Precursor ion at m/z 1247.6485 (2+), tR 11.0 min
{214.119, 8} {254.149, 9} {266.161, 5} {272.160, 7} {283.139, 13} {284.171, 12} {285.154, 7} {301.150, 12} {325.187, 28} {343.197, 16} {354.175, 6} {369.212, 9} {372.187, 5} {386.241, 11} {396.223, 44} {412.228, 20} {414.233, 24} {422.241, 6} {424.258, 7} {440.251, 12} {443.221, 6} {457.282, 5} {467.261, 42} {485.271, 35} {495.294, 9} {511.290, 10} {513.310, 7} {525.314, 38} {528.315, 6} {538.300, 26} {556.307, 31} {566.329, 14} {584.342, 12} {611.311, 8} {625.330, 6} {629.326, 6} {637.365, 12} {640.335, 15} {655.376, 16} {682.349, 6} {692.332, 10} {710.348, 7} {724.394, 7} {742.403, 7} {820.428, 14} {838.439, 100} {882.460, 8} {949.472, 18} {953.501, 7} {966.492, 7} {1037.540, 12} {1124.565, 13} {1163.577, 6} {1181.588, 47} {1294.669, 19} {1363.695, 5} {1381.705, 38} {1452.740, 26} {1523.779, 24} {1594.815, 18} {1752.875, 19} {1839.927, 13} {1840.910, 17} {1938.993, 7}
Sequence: AAASLAAVSGTAAASLGSAQPTDLGAHK (99%)
Molecular formula: C105H176N32O38
Calculated monoisotopic mass: 2493.2823 Da
Share of listed intensity explained: 81%
Cleavages seen: 21 of 27
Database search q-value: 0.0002
Residues whose order the peaks leave open: G10-T11, P21-T22, G25-A26, H27-K28
Annotation: b3 (214.12) | int. ASL-H2O (254.15) | y2-H2O (266.16) | int. ASL (272.16) | b4-H2O (283.14) | y2 (284.17) | b4 (301.15) | int. AASL (343.20) | a5 (386.24) | b5-H2O (396.22) | y4 (412.23) | b5 (414.23) | b6-H2O (467.26) | b6 (485.27) | y5 (525.31) | a7 (528.32) | b7-H2O (538.30) | b7 (556.31) | b8-H2O (637.37) | y6 (640.34) | b8 (655.38) | y14-H2O++ (682.35) | b9-H2O (724.39) | b9 (742.40) | y8-H2O (820.43) | y8 (838.44) | b11-H2O (882.46) | y9-NH3 (949.47) | b12-H2O (953.50) | y9 (966.49) | y10 (1037.54) | y11 (1124.57) | y12-H2O (1163.58) | y12 (1181.59) | y13 (1294.67) | y14-H2O (1363.70) | y14 (1381.71) | y15 (1452.74) | y16 (1523.78) | y17 (1594.82) | y19 (1752.88) | y20 (1839.93) | y21 (1938.99)

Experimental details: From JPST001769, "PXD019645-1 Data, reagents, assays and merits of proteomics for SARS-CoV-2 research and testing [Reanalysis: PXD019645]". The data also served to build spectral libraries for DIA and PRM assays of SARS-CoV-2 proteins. The protein sample was treated with trypsin for digestion. The mass spectrometer used for acquisition was Orbitrap Fusion Lumos.